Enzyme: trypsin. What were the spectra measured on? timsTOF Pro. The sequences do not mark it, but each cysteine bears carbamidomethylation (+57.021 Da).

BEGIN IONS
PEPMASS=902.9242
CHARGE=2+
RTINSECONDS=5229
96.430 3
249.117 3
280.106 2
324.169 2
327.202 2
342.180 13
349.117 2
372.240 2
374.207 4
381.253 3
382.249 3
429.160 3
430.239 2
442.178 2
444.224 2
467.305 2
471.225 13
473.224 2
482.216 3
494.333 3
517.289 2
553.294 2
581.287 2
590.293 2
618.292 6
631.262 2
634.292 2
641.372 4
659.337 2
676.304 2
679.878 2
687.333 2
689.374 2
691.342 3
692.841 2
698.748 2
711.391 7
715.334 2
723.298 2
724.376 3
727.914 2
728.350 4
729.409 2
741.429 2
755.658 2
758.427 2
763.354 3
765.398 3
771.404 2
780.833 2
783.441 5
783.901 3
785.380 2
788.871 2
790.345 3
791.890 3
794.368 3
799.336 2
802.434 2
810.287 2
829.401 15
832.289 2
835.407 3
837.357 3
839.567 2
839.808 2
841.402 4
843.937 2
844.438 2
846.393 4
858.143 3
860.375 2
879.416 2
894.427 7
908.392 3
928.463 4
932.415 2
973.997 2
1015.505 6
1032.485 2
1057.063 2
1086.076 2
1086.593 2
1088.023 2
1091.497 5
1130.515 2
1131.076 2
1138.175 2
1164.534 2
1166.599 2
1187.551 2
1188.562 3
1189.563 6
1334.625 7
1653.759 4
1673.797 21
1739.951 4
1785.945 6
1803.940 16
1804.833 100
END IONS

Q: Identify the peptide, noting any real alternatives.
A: MPLEFGDSVTFVCFR (confidence 99%)

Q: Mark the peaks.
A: 324.169 (b3-H2O), 342.180 (b3), 471.225 (b4), 482.216 (y3), 581.287 (y4), 618.292 (b5), 728.350 (y5), 788.871 (y13(2+)), 790.345 (b7), 829.401 (y6), 894.427 (parent-NH3(2+)), 928.463 (y7), 1015.505 (y8), 1130.515 (y9), 1187.551 (y10), 1188.562 (y10 isotope), 1334.625 (y11), 1673.797 (y14), 1804.833 (parent)